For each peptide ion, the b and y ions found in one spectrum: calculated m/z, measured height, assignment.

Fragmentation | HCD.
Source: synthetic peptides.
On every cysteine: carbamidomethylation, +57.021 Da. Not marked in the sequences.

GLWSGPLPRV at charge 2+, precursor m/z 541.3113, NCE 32
118.0863 3 y1
171.1128 6 b2
274.1874 2 y2
291.1921 2 y5++
319.7029 1 y6++
357.1921 7 b3
371.2401 24 y3
444.2242 4 b4
456.2585 1 y8++
484.3242 2 y4
501.2456 2 b5
581.3770 46 y5
638.3984 75 y6
725.4304 100 y7
911.5098 26 y8

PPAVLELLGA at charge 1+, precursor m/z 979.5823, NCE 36
147.0764 1 y2
195.1128 17 b2
260.1605 1 y3
266.1499 68 b3
365.2183 100 b4
478.3024 44 b5
607.3450 78 b6
720.4291 25 b7
833.5131 4 b8
890.5346 1 b9

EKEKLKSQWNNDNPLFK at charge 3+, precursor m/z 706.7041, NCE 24
147.1128 34 y1
258.1448 10 b2
294.1812 67 y2
378.7343 4 b6++
387.1874 25 b3
407.2653 3 y3
486.2797 9 b8++
504.3181 27 y4
515.2824 7 b4
574.2802 11 y9++
579.3193 20 b9++
618.3610 35 y5
628.3665 8 b5
636.3408 21 b10++
681.8255 11 y11++
693.3622 9 b11++
733.3879 20 y6
745.8730 24 y12++
750.8757 35 b12++
756.4614 8 b6
802.4150 30 y13++
807.8972 49 b13++
847.4308 28 y7
856.4235 5 b14++
866.4625 43 y14++
912.9656 45 b15++
930.9838 100 y15++
961.4738 29 y8
971.5520 4 b8
986.4998 28 b16++
1147.5531 14 y9
1362.6437 3 y11

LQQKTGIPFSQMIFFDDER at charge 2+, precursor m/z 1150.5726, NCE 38
175.1190 26 y1
242.1499 50 b2
304.1616 100 y2
370.2085 21 b3
419.1885 36 y3
498.3035 2 b4
534.2155 8 y4
599.3511 9 b5
656.3726 14 b6
681.2839 12 y5
769.4567 9 b7
828.3522 22 y6
851.4007 2 y14++
941.4363 9 y7
1072.4768 8 y8
1287.5674 11 y10
1434.6359 5 y11
1531.6886 88 y12
1701.7941 7 y14
1802.8418 3 y15

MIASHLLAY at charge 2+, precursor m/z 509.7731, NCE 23
182.0812 73 y1
245.1318 44 b2
253.1183 63 y2
316.1689 5 b3
327.1756 4 b6++
366.2024 2 y3
383.7177 10 b7++
419.2362 16 b8++
444.2529 3 y8++
479.2864 1 y4
540.2599 4 b5
616.3453 2 y5
653.3439 19 b6
703.3774 9 y6
766.4280 67 b7
774.4145 100 y7
837.4651 67 b8
887.4985 19 y8

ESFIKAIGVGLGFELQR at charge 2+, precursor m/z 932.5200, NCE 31
175.1190 9 y1
217.0819 6 b2
303.1775 4 y2
364.1503 52 b3
416.2616 8 y3
477.2344 17 b4
545.3042 4 y4
605.3293 6 b5
660.3715 1 b13++
676.3665 41 b6
692.3726 4 y5
694.4064 25 y13++
749.3940 17 y6
750.9485 6 y14++
789.4505 21 b7
824.4827 3 y15++
846.4720 3 b8
862.4781 9 y7
867.9987 3 y16++
919.4996 50 y8
945.5404 7 b9
1002.5618 1 b10
1018.5680 17 y9
1075.5895 100 y10
1115.6459 2 b11
1172.6674 1 b12
1188.6736 48 y11
1259.7107 67 y12
1387.8057 25 y13
1500.8896 2 y14

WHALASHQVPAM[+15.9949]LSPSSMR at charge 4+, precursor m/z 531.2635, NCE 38
175.1190 34 y1
289.1418 9 y5++
306.1594 3 y2
324.1455 34 b2
393.1915 3 y3
402.2010 4 b7++
466.2303 40 b8++
480.2235 16 y4
515.7645 44 b9++
564.2909 9 b10++
577.2762 100 y5
599.8094 27 b11++
600.3028 22 y17+++
664.3083 18 y6
777.3923 11 y7
931.4533 8 b8
1030.5217 11 b9

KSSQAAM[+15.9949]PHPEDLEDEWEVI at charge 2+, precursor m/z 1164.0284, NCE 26
231.1703 3 y2
502.2620 3 b5
573.2991 5 b6
648.2879 2 b12++
720.3345 8 b7
769.3512 3 b14++
826.8647 7 b15++
891.3860 12 b16++
954.4462 14 b9
984.4257 25 b17++
1048.9469 76 b18++
1098.4811 100 b19++
1295.5685 3 b12

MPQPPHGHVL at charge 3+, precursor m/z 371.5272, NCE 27
132.1019 12 y1
229.1005 1 b2
231.1703 4 y2
281.6584 1 y5++
330.1848 3 y6++
344.6654 1 b6++
357.1591 2 b3
368.2292 3 y3
378.7112 24 y7++
425.2507 4 y4
441.7056 5 b8++
491.2669 16 y9++
562.3096 8 y5
659.3624 10 y6
745.3450 1 b7
756.4152 100 y7

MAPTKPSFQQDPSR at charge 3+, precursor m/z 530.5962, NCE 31
175.1190 7 y1
180.1055 4 y3++
203.0849 42 b2
237.6190 1 y4++
262.1510 2 y2
300.1376 1 b3
301.6483 2 y5++
359.2037 100 y3
365.6776 2 y6++
430.7204 1 b8++
439.2118 1 y7++
474.2307 17 y4
531.2542 30 y9++
595.3016 25 y10++
602.2892 23 y5
645.8255 16 y11++
694.3519 62 y12++
729.8704 12 y13++
860.4335 1 b8
877.4163 2 y7
964.4483 4 y8
988.4921 1 b9
1061.5011 49 y9
1189.5961 2 y10
1290.6437 1 y11

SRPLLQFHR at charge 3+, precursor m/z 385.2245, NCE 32
156.5926 6 y2++
175.1190 44 y1
227.6423 1 b4++
230.1268 5 y3++
244.1404 20 b2
284.1843 2 b5++
312.1779 26 y2
341.1932 6 b3
348.2136 1 b6++
350.6981 1 y5++
454.2773 100 b4
455.7665 1 y7++
459.2463 49 y3
533.8171 1 y8++
567.3613 28 b5
587.3049 26 y4
695.4199 6 b6
700.3889 4 y5
813.4730 1 y6
842.4883 1 b7
910.5258 1 y7

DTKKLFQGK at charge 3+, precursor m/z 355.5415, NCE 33
147.1128 100 y1
173.0921 3 b3++
204.1343 47 y2
217.0819 7 b2
240.1343 14 y4++
296.6763 6 y5++
332.1928 25 y3
360.7238 14 y6++
424.7713 26 y7++
459.7558 4 b8++
473.2718 6 b4
475.2951 19 y8++
479.2613 46 y4
592.3453 35 y5
720.4403 34 y6